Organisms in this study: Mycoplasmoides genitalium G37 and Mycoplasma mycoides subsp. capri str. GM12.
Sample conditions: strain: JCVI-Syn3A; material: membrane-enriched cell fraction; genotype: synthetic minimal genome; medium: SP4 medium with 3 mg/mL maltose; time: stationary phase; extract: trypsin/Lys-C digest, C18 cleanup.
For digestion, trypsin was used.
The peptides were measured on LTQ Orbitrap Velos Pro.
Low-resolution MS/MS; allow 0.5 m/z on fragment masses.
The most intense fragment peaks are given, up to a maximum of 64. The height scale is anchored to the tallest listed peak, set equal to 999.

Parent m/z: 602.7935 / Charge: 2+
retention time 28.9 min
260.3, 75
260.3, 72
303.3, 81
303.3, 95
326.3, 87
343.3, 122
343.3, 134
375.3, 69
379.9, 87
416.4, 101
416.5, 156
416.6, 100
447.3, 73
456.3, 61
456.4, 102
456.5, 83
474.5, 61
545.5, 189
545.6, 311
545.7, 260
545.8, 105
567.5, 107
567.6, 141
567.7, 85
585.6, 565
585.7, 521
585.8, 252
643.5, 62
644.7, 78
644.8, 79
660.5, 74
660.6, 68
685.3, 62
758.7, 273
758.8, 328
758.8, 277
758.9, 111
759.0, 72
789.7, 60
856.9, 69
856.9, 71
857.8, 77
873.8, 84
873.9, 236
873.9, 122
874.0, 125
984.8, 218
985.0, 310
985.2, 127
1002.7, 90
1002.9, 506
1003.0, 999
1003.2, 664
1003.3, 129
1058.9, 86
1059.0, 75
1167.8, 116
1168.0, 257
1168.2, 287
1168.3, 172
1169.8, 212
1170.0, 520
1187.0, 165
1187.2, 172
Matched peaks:
m/z 303.3: y2 +RK
m/z 416.5: y3 +I
m/z 545.6: y4 +E
m/z 644.8: y5 +V
m/z 758.8: y6 +N
m/z 379.9: y6^2
m/z 873.9: y7 +D
m/z 1003.0: y8 +E
m/z 447.3: b4
m/z 660.5: b6 +NV
m/z 789.7: b7 +E
m/z 1058.9: b9 +IR
m/z 856.9: y7-NH3
m/z 984.8: y8-H2O
m/z 643.5: b6-NH3
Rank 1: SDEDNVEIRK 90%
Chemical formula: C48H81N15O21 | Share of listed intensity explained: 25% | Cleavages seen: 8 of 9 | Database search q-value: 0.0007 | Source protein: Serine--tRNA ligase (serS, Q6MUG5) | Order not fixed by the main ion series: S1-D2